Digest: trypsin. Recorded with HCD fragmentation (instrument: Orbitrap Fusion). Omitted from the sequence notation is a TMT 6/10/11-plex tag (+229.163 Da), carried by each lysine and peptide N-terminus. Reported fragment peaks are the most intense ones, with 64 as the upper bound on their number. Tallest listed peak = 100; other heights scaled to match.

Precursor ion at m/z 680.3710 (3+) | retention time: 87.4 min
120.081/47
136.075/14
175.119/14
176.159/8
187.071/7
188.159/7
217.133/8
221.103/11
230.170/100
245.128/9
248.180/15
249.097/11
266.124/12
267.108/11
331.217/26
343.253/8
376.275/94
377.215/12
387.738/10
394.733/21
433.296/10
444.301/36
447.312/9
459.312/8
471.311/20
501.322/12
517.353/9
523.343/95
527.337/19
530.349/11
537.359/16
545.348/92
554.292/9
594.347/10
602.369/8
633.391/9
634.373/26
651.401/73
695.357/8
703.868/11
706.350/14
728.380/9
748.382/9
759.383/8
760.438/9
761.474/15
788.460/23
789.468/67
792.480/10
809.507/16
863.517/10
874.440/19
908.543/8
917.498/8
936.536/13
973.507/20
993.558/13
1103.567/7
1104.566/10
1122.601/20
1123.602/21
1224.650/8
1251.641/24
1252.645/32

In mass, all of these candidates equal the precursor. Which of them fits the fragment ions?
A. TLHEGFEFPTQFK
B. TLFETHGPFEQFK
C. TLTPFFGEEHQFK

Answer: C
Matches (b and y ions) = 5 for A, 5 for B and 15 for C.

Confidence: 99%
Labelled peaks:
y1	376.275
y2	523.343
y3	651.401
y4	788.460
y4^2	394.733
y5	917.498
y7	1103.567
b1	331.217
b2	444.301
b3	545.348
b5	789.468
b6	936.536
b7	993.558
b8	1122.601
b9	1251.641
y3-H2O	633.391
y3-NH3	634.373
b3-H2O	527.337
a3	517.353
a5	761.474
a6	908.543
int. GE	187.071
int. PF-CO	217.133
int. PF	245.128
int. EH-H2O	249.097
int. HQ	266.124
int. EH	267.108
immonium F	120.081
cleaved tag	230.170
y7 M+1	1104.566
b8 M+1	1123.602
b9 M+1	1252.645